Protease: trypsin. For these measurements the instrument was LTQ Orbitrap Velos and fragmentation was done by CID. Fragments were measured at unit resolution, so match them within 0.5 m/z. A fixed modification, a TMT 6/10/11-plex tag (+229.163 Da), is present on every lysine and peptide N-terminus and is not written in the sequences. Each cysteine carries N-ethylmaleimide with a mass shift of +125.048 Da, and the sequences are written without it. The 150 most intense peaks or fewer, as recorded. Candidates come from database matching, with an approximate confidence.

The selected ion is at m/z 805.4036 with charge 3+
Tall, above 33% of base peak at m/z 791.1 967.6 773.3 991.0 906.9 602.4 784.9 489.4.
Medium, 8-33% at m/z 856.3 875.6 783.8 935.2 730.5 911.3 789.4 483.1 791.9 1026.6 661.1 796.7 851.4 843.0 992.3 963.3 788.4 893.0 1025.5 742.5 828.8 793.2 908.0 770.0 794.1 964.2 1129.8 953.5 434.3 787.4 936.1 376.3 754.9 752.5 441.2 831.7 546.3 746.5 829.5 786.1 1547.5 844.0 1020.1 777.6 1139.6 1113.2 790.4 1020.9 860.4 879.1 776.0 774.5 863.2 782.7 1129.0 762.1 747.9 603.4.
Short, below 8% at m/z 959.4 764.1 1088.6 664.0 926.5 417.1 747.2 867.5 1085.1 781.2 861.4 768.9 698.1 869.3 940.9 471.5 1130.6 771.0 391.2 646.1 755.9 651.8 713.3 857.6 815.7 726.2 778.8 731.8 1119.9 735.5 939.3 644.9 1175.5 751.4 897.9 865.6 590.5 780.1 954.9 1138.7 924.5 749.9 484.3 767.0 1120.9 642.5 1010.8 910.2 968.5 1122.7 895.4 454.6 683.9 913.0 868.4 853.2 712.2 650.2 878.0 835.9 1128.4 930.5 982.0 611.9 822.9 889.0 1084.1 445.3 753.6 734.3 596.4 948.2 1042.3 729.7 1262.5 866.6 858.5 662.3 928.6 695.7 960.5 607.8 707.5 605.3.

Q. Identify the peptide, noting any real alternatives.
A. NSDSNLCSSCGHQILK [very strong]

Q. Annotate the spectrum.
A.
906.9 → b13++
602.4 → y3
489.4 → y2
935.2 → y13++
730.5 → y4
843.0 → b12++
963.3 → b14++
434.3 → y5++
376.3 → y1
546.3 → b3
1547.5 → b11
1020.1 → b15++
860.4 → b6
603.4 → y3 iso1
1088.6 → b7
664.0 → y9++
867.5 → y5
1175.5 → b8
924.5 → y6
868.4 → y5 iso1
1262.5 → b9

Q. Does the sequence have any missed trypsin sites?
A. There are none.